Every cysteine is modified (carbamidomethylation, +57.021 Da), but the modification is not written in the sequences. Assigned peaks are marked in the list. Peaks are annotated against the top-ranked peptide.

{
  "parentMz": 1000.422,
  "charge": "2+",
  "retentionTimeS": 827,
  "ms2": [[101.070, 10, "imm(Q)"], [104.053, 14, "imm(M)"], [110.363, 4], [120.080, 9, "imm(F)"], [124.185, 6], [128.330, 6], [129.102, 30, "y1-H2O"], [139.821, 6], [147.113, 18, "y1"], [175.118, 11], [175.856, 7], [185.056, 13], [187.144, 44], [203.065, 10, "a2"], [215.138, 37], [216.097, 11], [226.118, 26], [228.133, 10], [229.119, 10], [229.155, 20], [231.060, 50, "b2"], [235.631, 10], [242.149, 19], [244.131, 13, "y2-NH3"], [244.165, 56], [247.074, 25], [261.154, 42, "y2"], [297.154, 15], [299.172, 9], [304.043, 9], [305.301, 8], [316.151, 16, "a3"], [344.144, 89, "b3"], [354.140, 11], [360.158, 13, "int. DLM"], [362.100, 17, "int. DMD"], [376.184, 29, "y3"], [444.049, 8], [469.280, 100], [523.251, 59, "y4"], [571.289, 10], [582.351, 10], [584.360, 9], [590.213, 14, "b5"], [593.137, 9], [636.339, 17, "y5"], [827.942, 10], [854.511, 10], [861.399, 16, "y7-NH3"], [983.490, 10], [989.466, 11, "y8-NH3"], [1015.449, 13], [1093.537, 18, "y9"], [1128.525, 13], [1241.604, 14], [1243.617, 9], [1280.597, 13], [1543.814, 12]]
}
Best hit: DDLMDMDASQQNLFDNK (prob. 0.99)
Modifications: none
Formula: C81H126N22O33S2
Cleavages seen: 9 of 16

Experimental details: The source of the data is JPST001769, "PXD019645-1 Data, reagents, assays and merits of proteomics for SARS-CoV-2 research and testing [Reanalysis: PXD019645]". Proteolysis was carried out with trypsin. MS used: Orbitrap Fusion Lumos.